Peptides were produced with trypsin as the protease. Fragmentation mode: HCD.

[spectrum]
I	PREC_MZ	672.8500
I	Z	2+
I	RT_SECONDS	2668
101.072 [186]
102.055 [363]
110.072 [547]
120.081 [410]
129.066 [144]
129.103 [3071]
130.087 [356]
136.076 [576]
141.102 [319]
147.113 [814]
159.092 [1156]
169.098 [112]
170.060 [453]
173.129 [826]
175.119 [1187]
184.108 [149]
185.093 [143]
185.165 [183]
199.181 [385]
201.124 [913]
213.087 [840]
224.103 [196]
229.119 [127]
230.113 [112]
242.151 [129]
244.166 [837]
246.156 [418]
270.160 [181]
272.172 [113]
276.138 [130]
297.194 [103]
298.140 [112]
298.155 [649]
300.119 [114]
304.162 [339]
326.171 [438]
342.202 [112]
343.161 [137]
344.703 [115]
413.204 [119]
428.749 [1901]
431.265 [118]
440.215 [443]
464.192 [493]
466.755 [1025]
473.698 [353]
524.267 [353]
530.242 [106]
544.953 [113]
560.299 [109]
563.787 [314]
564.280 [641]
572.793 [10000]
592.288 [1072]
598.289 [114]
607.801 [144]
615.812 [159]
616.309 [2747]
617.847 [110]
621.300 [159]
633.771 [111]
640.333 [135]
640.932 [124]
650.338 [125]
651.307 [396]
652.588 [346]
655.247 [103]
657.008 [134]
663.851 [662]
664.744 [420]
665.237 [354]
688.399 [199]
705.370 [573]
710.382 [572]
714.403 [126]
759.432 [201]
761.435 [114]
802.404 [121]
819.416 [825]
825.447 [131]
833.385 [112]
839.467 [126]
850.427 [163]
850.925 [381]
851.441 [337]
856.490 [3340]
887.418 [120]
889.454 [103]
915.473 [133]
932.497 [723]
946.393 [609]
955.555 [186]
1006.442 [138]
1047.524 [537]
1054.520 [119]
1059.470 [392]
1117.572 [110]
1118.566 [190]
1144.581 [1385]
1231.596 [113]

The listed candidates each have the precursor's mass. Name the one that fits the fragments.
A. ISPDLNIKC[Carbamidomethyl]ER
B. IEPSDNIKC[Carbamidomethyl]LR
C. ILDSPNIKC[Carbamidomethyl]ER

Answer: A (ISPDLNIKC[Carbamidomethyl]ER). The number of matched b and y ions is 16 for A, 3 for B and 10 for C.

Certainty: very high, 99%
Matched peaks: E immonium 102.06 | a2 173.13 | y1 175.12 | internal SP 185.09 | b2 201.12 | internal PD 213.09 | internal DL 229.12 | internal SPD 300.12 | y2 304.16 | internal PDL 326.17 | internal DLN 343.16 | b4 413.20 | internal PDLN 440.22 | y3 464.19 | y7^2 466.76 | y8^2 524.27 | y9-H2O^2 563.79 | y9-NH3^2 564.28 | y9^2 572.79 | y4 592.29 | y10-NH3^2 607.80 | y10^2 616.31 | b6 640.33 | precursor-H2O^2 663.85 | y5 705.37 | y6 819.42 | y7-NH3 915.47 | y7 932.50 | y8 1047.52 | y9 1144.58